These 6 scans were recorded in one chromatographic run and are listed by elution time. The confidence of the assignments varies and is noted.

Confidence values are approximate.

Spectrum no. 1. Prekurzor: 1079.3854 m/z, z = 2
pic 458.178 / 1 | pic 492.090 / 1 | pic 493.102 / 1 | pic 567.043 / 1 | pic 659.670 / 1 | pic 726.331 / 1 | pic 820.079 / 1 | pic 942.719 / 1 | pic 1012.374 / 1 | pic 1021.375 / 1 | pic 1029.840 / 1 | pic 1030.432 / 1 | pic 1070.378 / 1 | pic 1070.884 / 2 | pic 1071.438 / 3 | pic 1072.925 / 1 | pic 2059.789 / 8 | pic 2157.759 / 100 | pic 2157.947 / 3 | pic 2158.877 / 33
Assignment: HIVS(ph)NDSSDS(ph)DDESHEPK
Match probability: 0.10
Runners-up: HIVSNDS(ph)SDS(ph)DDESHEPK - 0.10; HIVSNDSS(ph)DS(ph)DDESHEPK - 0.10; HIVS(ph)NDSS(ph)DSDDESHEPK - 0.05; anything else - 0.65
Annotated peaks (first sequence): 726.331 -> y6, 1070.378 -> prec-H2O++, 1070.884 -> prec-NH3++, 2157.759 -> prec

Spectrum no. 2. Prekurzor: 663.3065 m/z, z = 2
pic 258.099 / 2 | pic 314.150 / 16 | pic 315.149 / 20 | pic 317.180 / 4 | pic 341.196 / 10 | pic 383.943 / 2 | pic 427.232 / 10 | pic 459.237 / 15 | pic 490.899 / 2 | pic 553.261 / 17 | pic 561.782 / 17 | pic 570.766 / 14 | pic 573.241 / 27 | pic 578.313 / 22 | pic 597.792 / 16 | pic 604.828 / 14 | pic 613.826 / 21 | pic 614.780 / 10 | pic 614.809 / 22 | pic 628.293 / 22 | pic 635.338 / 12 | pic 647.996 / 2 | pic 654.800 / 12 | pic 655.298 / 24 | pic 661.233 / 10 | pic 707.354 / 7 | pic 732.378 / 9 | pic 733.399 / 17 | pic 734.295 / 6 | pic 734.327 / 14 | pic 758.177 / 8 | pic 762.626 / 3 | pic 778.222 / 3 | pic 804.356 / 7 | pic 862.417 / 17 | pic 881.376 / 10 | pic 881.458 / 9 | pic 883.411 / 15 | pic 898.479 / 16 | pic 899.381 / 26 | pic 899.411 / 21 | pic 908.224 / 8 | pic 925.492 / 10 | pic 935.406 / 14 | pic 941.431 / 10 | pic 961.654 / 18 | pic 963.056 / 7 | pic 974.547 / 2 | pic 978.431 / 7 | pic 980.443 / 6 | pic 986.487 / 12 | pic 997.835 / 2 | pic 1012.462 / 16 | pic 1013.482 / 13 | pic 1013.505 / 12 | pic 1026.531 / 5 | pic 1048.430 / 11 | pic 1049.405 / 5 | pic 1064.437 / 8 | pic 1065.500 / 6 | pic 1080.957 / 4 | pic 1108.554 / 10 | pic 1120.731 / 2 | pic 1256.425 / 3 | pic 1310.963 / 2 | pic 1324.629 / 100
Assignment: ANQIS(ph)PSNSSLK
Match probability: 0.90
Formula: C51H89N16O23P; Error: -3.0 ppm; Explained intensity: 17%; Protein match: B-cell CLL/lymphoma 9-like protein (BCL9L, Q86UU0)
Annotated peaks: 635.338 -> y6, 732.378 -> y7, 899.381 -> y8, 1012.462 -> y9, 570.766 -> y10++, 314.150 -> b3, 427.232 -> b4, 881.376 -> y8-H2O, 1048.430 -> b10-H2O, 1049.405 -> b10-NH3, 654.800 -> prec-NH3++

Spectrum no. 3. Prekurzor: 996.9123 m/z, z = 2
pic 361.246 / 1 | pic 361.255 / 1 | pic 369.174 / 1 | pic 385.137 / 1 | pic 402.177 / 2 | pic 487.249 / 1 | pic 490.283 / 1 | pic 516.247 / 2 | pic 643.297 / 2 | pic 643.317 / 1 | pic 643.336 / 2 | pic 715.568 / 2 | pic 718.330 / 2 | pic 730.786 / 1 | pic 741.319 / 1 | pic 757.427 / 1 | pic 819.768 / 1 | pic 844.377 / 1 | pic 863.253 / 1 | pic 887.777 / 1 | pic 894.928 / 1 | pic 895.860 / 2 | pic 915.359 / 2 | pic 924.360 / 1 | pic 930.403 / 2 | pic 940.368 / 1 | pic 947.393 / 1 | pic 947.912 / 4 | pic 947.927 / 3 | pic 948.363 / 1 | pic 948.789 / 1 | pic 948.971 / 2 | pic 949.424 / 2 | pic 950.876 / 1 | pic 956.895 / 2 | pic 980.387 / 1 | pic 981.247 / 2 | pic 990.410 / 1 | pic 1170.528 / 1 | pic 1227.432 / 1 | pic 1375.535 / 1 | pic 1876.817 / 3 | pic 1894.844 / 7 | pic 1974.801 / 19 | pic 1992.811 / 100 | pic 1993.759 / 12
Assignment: NATDLQNSSM(ox)S(ph)EEELTK
Match probability: 0.80
Runners-up: NATDLQNSS(ph)M(ox)SEEELTK - 0.05; anything else - 0.15
Protein match: Peroxisomal biogenesis factor 19 (PEX19, P40855)
Annotated peaks (first sequence): 361.246 -> y3, 490.283 -> y4, 915.359 -> y7, 643.297 -> b6, 844.377 -> b8, 730.786 -> y12-H2O++, 895.860 -> y15-NH3++, 385.137 -> b4-NH3, 1227.432 -> b11-H2O, 947.927 -> prec-H3PO4++

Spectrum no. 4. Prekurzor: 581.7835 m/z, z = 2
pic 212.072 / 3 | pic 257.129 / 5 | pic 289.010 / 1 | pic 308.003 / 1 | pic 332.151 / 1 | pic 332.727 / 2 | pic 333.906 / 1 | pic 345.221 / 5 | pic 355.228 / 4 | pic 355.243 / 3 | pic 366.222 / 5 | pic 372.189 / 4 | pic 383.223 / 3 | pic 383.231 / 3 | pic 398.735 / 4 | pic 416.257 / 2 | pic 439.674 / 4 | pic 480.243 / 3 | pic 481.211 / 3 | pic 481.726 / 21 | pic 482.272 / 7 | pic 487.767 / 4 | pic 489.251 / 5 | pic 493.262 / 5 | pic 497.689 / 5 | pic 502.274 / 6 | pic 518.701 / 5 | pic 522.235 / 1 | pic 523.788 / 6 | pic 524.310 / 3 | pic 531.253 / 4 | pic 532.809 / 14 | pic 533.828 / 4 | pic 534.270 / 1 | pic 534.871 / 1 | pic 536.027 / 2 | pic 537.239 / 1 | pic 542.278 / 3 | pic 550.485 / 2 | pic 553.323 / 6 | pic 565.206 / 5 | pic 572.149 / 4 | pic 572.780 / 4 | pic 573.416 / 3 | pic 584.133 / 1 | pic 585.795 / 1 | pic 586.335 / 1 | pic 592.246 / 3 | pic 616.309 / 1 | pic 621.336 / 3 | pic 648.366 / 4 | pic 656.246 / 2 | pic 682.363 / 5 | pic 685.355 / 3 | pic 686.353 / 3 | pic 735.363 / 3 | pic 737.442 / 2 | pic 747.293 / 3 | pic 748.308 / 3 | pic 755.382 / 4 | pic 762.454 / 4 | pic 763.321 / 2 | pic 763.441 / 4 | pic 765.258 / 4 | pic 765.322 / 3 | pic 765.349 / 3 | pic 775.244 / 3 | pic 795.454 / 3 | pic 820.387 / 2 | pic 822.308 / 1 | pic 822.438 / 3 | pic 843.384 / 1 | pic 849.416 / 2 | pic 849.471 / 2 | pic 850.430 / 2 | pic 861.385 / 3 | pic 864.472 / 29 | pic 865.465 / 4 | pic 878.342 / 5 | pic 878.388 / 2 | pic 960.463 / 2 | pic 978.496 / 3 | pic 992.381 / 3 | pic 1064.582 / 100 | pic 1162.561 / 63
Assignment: TVS(ph)LEHLQR
Match probability: 0.98
Formula: C46H80N15O18P; Error: -1.6 ppm; Explained intensity: 33%; Protein match: CDK5 regulatory subunit-associated protein 2 (CDK5RAP2, Q96SN8)
Annotated peaks: 416.257 -> y3, 553.323 -> y4, 682.363 -> y5, 795.454 -> y6, 481.726 -> y7++, 531.253 -> y8++, 481.211 -> b4, 747.293 -> b6, 864.472 -> y7-H3PO4, 482.272 -> y8-H3PO4++, 383.231 -> b4-H3PO4, 592.246 -> b5-H2O, 572.780 -> prec-H2O++, 1162.561 -> prec

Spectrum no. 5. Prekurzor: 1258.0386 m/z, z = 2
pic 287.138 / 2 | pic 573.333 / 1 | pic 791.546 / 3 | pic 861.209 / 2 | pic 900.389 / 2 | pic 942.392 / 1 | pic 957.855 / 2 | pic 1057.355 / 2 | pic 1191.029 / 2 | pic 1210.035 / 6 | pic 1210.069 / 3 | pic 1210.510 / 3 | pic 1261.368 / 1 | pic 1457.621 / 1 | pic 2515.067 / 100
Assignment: HTGMASIDSSAPETTSDSS(ph)PTLSR
Match probability: 0.45
Runners-up: HTGMASIDSSAPETTSDS(ph)SPTLSR - 0.10; anything else - 0.45
Annotated peaks (first sequence): 573.333 -> y5, 942.392 -> y8, 1457.621 -> y13, 900.389 -> b9, 2515.067 -> prec

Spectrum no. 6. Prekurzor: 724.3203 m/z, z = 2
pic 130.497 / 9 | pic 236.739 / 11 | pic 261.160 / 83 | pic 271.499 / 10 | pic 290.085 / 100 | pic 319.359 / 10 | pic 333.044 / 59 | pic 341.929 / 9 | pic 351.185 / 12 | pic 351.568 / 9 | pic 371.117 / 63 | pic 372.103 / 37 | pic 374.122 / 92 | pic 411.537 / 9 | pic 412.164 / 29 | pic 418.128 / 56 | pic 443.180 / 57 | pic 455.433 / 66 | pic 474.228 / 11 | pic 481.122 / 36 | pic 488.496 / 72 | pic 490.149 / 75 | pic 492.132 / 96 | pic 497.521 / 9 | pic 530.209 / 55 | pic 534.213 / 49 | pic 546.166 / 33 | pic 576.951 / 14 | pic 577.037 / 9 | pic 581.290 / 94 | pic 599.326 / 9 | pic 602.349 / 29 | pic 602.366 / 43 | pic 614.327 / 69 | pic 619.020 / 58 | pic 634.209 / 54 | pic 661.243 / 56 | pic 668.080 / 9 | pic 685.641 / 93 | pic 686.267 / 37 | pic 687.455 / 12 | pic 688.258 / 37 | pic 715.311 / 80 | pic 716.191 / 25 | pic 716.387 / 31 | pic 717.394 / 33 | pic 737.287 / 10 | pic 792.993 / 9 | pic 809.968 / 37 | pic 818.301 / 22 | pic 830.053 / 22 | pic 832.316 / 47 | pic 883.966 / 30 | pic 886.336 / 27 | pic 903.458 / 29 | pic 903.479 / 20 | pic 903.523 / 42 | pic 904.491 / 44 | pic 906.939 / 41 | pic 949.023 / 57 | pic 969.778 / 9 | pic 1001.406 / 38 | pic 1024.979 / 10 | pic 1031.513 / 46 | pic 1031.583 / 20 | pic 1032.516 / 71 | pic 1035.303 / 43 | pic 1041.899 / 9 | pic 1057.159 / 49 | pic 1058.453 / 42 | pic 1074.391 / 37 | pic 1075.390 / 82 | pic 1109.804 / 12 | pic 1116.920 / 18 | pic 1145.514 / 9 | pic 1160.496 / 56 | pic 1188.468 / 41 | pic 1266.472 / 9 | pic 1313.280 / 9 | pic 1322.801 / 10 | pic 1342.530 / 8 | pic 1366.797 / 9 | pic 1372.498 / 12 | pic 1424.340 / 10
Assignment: GDDEEWNEVLNK
Match probability: 0.90
Formula: C61H90N16O25; Error: -0.2 ppm; Explained intensity: 11%; Protein match: RNA cytidine acetyltransferase (NAT10, Q9H0A0)
Annotated peaks: 261.160 -> y2, 602.349 -> y5, 716.387 -> y6, 1031.513 -> y8, 546.166 -> b5, 1074.391 -> b9, 715.311 -> prec-H2O++

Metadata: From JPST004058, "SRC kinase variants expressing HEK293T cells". The sample is from Homo sapiens. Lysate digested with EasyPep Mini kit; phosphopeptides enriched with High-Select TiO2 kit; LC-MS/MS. Sample details: strain: HEK293T; material: cell lysate; extract: TiO2 phosphopeptide enrichment. The proteins had been digested by trypsin.